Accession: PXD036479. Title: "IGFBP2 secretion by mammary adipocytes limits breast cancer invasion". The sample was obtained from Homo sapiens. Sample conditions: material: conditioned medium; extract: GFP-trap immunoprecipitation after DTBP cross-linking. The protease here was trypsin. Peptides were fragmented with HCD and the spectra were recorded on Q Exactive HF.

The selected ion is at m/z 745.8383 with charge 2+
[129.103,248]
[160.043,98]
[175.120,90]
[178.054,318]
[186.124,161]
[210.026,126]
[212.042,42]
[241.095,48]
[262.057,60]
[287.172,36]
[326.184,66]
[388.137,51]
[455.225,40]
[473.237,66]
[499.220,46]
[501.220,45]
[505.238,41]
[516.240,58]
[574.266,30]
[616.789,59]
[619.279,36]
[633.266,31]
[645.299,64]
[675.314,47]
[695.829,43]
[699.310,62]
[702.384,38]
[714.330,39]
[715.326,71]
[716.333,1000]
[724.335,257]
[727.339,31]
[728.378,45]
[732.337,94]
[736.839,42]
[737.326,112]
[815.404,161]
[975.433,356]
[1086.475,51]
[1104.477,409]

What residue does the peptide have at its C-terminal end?
Arginine (R)

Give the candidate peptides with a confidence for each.
1. (+43.01)-GTGKEC(+57.02)VPNSNER: good

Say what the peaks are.
mz,ion
175.120,y1
186.124,int(GK)
241.095,b3-H2O
287.172,int(TGK)
499.220,b5-NH3
505.238,y4
516.240,b5
616.789,y10²⁺
619.279,y5
645.299,y11²⁺
695.829,y12²⁺
699.310,y6-NH3
716.333,y6
736.839,p-H2O²⁺
737.326,p-NH3²⁺
815.404,y7
975.433,y8
1086.475,y9-H2O
1104.477,y9

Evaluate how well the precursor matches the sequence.
The calculated m/z comes out at 745.8363, for an error of +2.7 ppm.

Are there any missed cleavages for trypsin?
Yes; the enzyme missed 1, after K4.

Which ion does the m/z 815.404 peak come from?
m/z 815.404 is assigned as y7, that is, the last 7 residues (VPNSNER), charge 1+.